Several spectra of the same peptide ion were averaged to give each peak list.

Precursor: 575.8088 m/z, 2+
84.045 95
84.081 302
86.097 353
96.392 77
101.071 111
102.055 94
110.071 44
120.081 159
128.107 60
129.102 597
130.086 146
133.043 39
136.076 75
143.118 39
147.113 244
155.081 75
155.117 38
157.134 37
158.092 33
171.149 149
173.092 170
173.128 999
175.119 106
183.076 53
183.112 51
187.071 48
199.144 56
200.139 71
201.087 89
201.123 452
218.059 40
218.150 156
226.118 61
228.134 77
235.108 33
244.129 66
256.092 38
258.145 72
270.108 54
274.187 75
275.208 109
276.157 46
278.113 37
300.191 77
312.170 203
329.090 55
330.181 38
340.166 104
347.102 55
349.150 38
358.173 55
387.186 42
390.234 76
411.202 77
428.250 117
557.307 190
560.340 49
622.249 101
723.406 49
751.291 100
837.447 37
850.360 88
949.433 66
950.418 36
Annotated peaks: 147.11 (y1), 275.21 (y2), 390.23 (y3), 560.34 (y5), 723.41 (y6), 837.45 (y7), 201.09 (b2), 129.10 (y1-H2O), 130.09 (y1-NH3), 183.08 (b2-H2O), 102.06 (a1), 173.09 (a2), 349.15 (int NYA), 84.05 (immonium E-H2O), 84.08 (immonium K-NH3), 86.10 (immonium L/I), 136.08 (immonium Y)
Peptide: EALNYAVN(+0.98)KK (99%)
Monoisotopic mass: 1149.6030 Da
Explained intensity: 35%
Cleavages seen: 7 of 9
Protein match: Nickel-binding periplasmic protein (nikA, P33590)
Residues: 289-298
Species: Escherichia coli
Residues whose order the peaks leave open: E1-A2, A6-V7

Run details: The specimen is from Escherichia coli. Acquired with HCD fragmentation.